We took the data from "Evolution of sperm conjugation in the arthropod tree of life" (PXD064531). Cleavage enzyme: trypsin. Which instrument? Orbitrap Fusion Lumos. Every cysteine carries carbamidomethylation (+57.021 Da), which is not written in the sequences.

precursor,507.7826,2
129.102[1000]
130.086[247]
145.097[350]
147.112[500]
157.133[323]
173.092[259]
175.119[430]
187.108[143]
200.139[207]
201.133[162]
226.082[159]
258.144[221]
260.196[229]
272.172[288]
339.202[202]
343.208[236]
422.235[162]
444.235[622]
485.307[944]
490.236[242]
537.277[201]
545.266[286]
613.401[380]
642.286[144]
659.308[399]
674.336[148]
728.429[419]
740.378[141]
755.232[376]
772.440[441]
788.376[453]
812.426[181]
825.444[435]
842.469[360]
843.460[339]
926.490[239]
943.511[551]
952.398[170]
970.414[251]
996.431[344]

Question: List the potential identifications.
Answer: {"ATNDKPLQK": "99%"}

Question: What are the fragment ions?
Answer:
129.102 → y1-18
485.307 → y4
943.511 → y8
147.112 → y1
825.444 → y7-17
728.429 → y6
613.401 → y5
842.469 → y7
145.097 → a2
173.092 → b2
130.086 → y1-17
926.490 → y8-17
258.144 → y2-17
339.202 → internal-PLQ

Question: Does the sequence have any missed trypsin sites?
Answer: None were missed.

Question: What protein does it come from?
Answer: Uncharacterized protein (g.27274, A0A1B6FCZ9, Cuerna arida), residues 32 to 40.

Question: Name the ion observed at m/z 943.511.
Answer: m/z 943.511: y8, the last 8 residues (TNDKPLQK), charge 1+.

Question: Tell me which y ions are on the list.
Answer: y1, y4, y5, y6, y7 and y8.